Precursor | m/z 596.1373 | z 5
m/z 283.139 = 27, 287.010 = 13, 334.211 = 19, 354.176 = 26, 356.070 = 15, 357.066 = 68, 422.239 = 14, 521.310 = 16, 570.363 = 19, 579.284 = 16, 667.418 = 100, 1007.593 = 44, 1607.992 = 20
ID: GPPPSGIATLVSGIAGGAIPGQAPGSVPGPGLVK
Estimated confidence: uncertain
Other possibilities: n/a
Neutral mass: 2975.650 Da
Marked peaks: 570.363 (y6), 667.418 (y7), 334.211 (y7^2+), 1007.593 (y11), 283.139 (int(PGQ)), 354.176 (int(PGQA)), 422.239 (int(PGPGL)), 521.310 (int(PGPGLV))

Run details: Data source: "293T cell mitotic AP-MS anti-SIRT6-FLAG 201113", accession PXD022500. The material is from Homo sapiens. Conditions of this sample: strain: HEK293T; material: cells; treatment: paclitaxel (mitotic arrest); time: mitosis; medium: DMEM with 10% fetal bovine serum; extract: anti-FLAG immunoprecipitation, in-gel digest. enzyme=trypsin. Fragmentation was carried out by HCD, with Q Exactive HF as the instrument.